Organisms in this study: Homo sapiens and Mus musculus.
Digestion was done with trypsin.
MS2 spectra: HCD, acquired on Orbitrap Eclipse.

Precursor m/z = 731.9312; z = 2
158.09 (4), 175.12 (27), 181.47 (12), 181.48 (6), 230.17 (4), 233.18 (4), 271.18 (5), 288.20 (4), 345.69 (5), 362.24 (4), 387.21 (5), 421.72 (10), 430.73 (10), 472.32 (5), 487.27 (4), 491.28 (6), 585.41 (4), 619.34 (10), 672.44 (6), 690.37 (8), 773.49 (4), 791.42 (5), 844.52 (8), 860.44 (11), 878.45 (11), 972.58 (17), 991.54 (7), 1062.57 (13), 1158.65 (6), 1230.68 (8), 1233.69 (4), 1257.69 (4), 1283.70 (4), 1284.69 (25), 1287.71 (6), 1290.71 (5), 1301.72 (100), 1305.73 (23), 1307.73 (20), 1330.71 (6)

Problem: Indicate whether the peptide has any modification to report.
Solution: The answer is yes: a TMTpro tag on the N-terminus.

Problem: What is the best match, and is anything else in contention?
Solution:
1. [TMTpro]-GEQATSLAILR | 99%

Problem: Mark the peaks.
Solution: 175.12 = y1 | 288.20 = y2 | 472.32 = y4 | 585.41 = y5 | 672.44 = y6 | 773.49 = y7 | 844.52 = y8 | 972.58 = y9 | 362.24 = b1 | 491.28 = b2 | 619.34 = b3 | 690.37 = b4 | 791.42 = b5 | 878.45 = b6 | 991.54 = b7 | 1062.57 = b8 | 158.09 = y1-NH3 | 271.18 = y2-NH3 | 860.44 = b6-H2O